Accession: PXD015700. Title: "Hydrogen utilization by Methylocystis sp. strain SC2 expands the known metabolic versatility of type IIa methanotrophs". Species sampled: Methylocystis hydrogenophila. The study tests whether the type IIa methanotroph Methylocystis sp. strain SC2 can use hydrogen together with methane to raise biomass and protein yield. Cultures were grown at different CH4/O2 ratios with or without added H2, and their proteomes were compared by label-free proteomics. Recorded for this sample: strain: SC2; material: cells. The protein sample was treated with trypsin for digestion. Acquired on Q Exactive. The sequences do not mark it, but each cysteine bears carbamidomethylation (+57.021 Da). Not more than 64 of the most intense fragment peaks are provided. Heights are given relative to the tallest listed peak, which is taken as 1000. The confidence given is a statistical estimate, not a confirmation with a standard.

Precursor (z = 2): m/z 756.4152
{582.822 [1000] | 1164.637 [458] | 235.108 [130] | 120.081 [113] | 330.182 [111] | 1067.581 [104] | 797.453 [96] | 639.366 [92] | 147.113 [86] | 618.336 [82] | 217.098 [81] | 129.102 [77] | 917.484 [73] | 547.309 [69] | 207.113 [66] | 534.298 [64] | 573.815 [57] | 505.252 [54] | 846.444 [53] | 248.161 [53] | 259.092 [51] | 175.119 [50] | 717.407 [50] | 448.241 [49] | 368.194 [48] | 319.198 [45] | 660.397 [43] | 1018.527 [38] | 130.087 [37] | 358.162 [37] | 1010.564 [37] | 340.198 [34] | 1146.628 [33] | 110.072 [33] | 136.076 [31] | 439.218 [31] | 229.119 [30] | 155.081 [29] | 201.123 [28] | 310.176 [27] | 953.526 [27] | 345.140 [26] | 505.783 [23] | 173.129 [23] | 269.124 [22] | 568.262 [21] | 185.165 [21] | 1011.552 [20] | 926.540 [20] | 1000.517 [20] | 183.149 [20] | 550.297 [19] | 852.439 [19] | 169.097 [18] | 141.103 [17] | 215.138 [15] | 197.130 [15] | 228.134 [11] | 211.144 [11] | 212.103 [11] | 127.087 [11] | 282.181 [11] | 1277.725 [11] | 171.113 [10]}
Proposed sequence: FSLPGGGVHIVEATK [99%]
Monoisotopic mass: 1510.8144 Da
Explained intensity: 80%
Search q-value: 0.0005
Neutral mass: 1510.816 Da
Residues whose order the peaks leave open: F1-S2, G6-V8
Assignments:
{582.822 [1000] y12++ | 1164.637 [458] y12 | 235.108 [130] b2 | 120.081 [113] Imm-F | 330.182 [111] b3-H2O | 1067.581 [104] y11 | 797.453 [96] y7 | 639.366 [92] y13++ | 147.113 [86] y1 | 618.336 [82] ? | 217.098 [81] b2-H2O | 129.102 [77] y1-H2O | 917.484 [73] ? | 547.309 [69] y5 | 207.113 [66] a2 | 534.298 [64] y11++ | 573.815 [57] y12-H2O++ | 505.252 [54] internal PGGGVH | 846.444 [53] ? | 248.161 [53] y2 | 259.092 [51] ? | 175.119 [50] ? | 717.407 [50] ? | 448.241 [49] y4 | 368.194 [48] internal PGGGV | 319.198 [45] y3 | 660.397 [43] y6 | 1018.527 [38] ? | 130.087 [37] y1-NH3 | 358.162 [37] ? | 1010.564 [37] y10 | 340.198 [34] ? | 1146.628 [33] y12-H2O | 110.072 [33] Imm-H | 136.076 [31] ? | 439.218 [31] ? | 229.119 [30] internal VE | 155.081 [29] internal PG | 201.123 [28] internal SL | 310.176 [27] ? | 953.526 [27] ? | 345.140 [26] ? | 505.783 [23] y10++ | 173.129 [23] internal SL-CO | 269.124 [22] internal PGGG | 568.262 [21] ? | 185.165 [21] ? | 1011.552 [20] ? | 926.540 [20] ? | 1000.517 [20] ? | 183.149 [20] internal LP-CO | 550.297 [19] ? | 852.439 [19] b9 | 169.097 [18] ? | 141.103 [17] ? | 215.138 [15] ? | 197.130 [15] ? | 228.134 [11] ? | 211.144 [11] internal LP | 212.103 [11] internal PGG | 127.087 [11] internal PG-CO | 282.181 [11] ? | 1277.725 [11] y13 | 171.113 [10] ?}